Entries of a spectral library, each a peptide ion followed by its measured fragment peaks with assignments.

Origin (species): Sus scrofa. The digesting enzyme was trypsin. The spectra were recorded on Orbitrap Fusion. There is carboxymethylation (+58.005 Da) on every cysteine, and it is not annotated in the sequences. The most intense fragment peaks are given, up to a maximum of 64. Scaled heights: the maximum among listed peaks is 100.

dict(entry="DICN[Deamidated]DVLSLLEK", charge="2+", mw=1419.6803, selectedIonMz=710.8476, mz=[134.027, 141.102, 149.772, 156.102, 173.168, 173.377, 173.405, 173.458, 173.497, 173.509, 173.525, 173.539, 173.553, 201.123, 229.118, 238.969, 276.156, 277.046, 389.242, 392.077, 404.891, 463.145, 491.140, 495.424, 502.324, 589.358, 620.186, 702.440, 786.337, 800.315, 801.505, 916.536, 1031.563, 1192.576], y=[4, 3, 3, 4, 4, 4, 5, 17, 89, 18, 8, 7, 4, 100, 14, 4, 5, 5, 8, 11, 4, 5, 5, 4, 6, 22, 7, 32, 5, 4, 12, 19, 17, 65], assignment=["", "", "", "", "", "", "", "", "", "", "", "", "", "a2", "b2", "", "y2", "", "y3", "int CN[Deamidated]D", "", "", "", "", "y4", "y5", "b5", "y6", "", "", "y7", "y8", "y9", "y10"])
ID confidence: 99%

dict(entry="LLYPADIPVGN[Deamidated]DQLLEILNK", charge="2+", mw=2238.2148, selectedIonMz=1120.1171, mz=[168.066, 175.120, 199.182, 201.125, 204.088, 227.177, 261.127, 261.159, 284.127, 288.206, 295.244, 332.164, 340.263, 369.218, 374.245, 397.212, 447.192, 483.224, 483.307, 483.383, 487.332, 510.299, 529.220, 532.286, 560.279, 616.371, 623.385, 629.345, 655.358, 673.364, 725.357, 727.409, 727.910, 729.459, 758.458, 771.391, 786.448, 827.432, 838.447, 925.510, 967.484, 970.606, 1007.545, 1080.567, 1081.580, 1085.635, 1145.616, 1193.646, 1194.634, 1200.674, 1201.659, 1257.677, 1259.657, 1307.685, 1356.755, 1435.831, 1436.777, 1437.825, 1453.806, 1454.808, 1456.769, 1457.681, 1567.905, 1850.999], y=[5, 8, 8, 4, 12, 15, 3, 9, 51, 4, 3, 3, 5, 25, 6, 23, 15, 4, 4, 5, 5, 10, 4, 8, 10, 8, 16, 4, 7, 13, 4, 5, 6, 5, 6, 3, 11, 4, 5, 15, 8, 5, 9, 6, 7, 10, 4, 5, 4, 7, 9, 18, 4, 5, 5, 5, 7, 4, 98, 100, 6, 5, 6, 6], assignment=["", "", "a2", "", "", "b2", "", "y2", "int PAD", "", "", "int YPA", "", "", "y3", "int PADI", "int YPAD", "", "", "", "y4", "", "", "", "", "y5", "", "y11 2+", "b6-H2O", "b6", "", "y13 2+", "y13 2+ 13C", "y6", "a7", "", "b7", "", "", "y17 2+", "", "y8", "", "", "", "y9", "", "", "", "y10", "", "y11", "", "", "y12", "", "y13-NH3", "", "y13", "y13 13C", "", "", "", ""])
ID confidence: 98%